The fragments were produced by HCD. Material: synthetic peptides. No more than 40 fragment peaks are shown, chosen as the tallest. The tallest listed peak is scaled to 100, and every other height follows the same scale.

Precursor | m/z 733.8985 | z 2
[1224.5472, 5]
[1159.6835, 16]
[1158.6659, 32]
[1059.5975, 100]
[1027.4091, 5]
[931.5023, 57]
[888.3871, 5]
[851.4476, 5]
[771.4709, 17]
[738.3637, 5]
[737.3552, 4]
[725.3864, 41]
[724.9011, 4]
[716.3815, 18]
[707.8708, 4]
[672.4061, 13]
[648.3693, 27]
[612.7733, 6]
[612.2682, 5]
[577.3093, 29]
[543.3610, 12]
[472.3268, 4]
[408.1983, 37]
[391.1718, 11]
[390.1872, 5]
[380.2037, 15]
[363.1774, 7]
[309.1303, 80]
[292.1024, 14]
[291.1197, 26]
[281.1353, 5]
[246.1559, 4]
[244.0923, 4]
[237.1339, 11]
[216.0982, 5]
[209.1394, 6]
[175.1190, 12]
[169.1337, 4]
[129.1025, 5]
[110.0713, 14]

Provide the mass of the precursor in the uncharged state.
1465.782 Da [(m/z − 1.00728) × 2].

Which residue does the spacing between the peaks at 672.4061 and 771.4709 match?
The residue mass of valine (V) is 99.0684, which matches the gap of 99.0648.

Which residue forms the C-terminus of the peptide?
R, that is, arginine.

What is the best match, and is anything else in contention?
GNHVKC(cam)VEALLAR
Chance of being right: 99%
Other contenders: nothing close

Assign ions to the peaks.
1059.60  y9
309.13  b3
931.50  y8
725.39  prec-NH3++
408.20  b4
1158.67  y10
648.37  y11++
291.12  b3-H2O
771.47  y7
380.20  a4
110.07  imm(H)
292.10  b3-NH3
672.41  y6
543.36  y5
175.12  y1
237.13  int HV
391.17  b4-NH3
209.14  int HV-CO
281.14  a3
390.19  b4-H2O
246.16  y2
472.33  y4

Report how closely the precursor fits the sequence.
The m/z calculates to 733.8985, so the error is +0.1 ppm.